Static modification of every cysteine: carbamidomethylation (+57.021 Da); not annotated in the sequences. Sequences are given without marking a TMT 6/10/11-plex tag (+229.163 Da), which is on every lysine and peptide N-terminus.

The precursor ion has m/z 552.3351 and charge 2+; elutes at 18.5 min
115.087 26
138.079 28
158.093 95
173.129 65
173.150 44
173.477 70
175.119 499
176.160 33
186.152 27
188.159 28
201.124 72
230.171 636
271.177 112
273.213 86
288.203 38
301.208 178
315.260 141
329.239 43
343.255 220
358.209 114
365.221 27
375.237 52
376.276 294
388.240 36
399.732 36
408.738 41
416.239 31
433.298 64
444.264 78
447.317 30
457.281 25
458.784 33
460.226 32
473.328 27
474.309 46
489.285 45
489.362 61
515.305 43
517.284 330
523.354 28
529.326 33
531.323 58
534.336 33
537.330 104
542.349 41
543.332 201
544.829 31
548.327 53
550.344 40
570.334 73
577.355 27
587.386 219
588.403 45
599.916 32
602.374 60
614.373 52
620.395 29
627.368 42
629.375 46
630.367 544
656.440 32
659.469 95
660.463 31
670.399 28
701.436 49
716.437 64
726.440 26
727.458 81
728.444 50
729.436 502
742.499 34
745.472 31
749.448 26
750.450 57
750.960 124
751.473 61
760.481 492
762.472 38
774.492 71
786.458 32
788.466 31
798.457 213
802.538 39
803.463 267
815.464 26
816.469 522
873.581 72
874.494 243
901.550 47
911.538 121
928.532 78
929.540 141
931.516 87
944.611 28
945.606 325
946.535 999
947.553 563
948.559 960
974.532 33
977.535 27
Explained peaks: 175.119: y1 +R; 288.203: y2 +L; 375.237: y3 +S; 474.309: y4 +V; 587.386: y5 +L; 716.437: y6 +E; 803.463: y7 +S; 301.208: b1 +A; 388.240: b2 +S; 517.284: b3 +E; 630.367: b4 +L; 729.436: b5 +V; 816.469: b6 +S; 158.093: y1-NH3; 271.177: y2-NH3; 358.209: y3-NH3; 457.281: y4-NH3; 798.457: b6-H2O; 911.538: b7-H2O; 273.213: a1; 489.285: a3; 602.374: a4; 701.436: a5; 543.332: precursor-H2O^2; 230.171: cleaved tag
Best hit: ASELVSLR (confident)
PTMs: only the fixed ones; Backbone bonds with an ion: 7 of 7; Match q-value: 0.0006; Measured neutral mass: 1102.656 Da

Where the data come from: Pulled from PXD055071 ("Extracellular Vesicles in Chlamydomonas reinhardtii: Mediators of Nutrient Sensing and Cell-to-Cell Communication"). The specimen is from Chlamydomonas reinhardtii. Recorded for this sample: material: extracellular vesicles from culture medium. The peptides come from proteins digested with trypsin. Instrument and fragmentation method: Orbitrap Fusion, HCD.